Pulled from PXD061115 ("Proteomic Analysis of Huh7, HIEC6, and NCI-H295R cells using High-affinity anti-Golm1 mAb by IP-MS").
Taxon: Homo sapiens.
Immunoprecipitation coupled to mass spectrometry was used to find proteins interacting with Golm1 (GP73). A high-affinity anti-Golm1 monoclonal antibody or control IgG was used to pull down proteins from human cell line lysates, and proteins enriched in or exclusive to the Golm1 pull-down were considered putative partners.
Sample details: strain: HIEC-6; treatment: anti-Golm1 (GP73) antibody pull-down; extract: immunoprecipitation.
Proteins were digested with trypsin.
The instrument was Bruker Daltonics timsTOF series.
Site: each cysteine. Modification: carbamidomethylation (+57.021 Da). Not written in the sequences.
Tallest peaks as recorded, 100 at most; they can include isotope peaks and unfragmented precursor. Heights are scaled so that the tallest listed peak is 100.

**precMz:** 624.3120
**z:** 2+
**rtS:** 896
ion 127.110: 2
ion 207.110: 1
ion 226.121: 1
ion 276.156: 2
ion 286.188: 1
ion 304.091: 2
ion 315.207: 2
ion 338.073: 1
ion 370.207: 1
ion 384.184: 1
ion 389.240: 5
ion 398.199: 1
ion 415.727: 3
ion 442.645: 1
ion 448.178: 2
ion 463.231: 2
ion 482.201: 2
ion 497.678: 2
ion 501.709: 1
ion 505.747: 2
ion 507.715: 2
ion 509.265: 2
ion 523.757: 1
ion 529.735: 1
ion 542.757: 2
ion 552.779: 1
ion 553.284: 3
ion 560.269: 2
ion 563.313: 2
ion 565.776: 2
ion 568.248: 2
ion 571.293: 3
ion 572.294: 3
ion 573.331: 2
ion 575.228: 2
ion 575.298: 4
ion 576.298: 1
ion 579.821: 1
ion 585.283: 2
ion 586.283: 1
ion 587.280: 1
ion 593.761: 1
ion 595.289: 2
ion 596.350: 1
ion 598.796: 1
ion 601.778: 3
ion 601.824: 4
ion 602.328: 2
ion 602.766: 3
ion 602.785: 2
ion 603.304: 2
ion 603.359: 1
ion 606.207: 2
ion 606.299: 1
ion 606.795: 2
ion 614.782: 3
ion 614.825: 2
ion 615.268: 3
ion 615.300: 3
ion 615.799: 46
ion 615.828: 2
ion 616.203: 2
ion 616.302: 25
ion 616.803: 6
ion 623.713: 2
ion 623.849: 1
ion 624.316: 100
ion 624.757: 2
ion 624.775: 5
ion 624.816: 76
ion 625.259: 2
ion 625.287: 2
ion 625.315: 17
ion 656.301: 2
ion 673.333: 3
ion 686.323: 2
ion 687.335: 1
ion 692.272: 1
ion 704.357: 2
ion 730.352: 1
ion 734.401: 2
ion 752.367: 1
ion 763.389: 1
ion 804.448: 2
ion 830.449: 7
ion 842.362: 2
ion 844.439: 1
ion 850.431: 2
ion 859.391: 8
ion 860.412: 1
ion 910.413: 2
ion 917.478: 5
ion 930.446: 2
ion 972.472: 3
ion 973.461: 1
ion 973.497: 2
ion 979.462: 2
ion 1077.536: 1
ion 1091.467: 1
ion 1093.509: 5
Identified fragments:
276.156 → y2
370.207 → a3
389.240 → y3
398.199 → b3
542.757 → b9-NH3++
575.298 → y5
576.298 → y5 isotope
615.300 → precursor-H2O++
615.799 → precursor-NH3++
616.302 → precursor-NH3++ isotope
616.803 → precursor-NH3++ 2nd isotope
624.316 → precursor++
624.816 → precursor++ isotope
625.315 → precursor++ 2nd isotope
656.301 → b5-NH3
673.333 → b5
686.323 → y6-NH3
730.352 → b6
842.362 → b7-NH3
850.431 → y7
859.391 → b7
972.472 → b8
979.462 → y8
1093.509 → y9
Ranked matches:
- [+26.0157]-KNEFQGELEK (0.85)
- another sequence or form (0.15)
Modifications: an acetaldehyde adduct on the N-terminus; Calculated mass: 1246.6194 Da; Backbone bonds with an ion: 7 of 9; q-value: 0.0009; Protein's organism: Homo sapiens; Stretches of unproven order: F4-Q5, E9-K10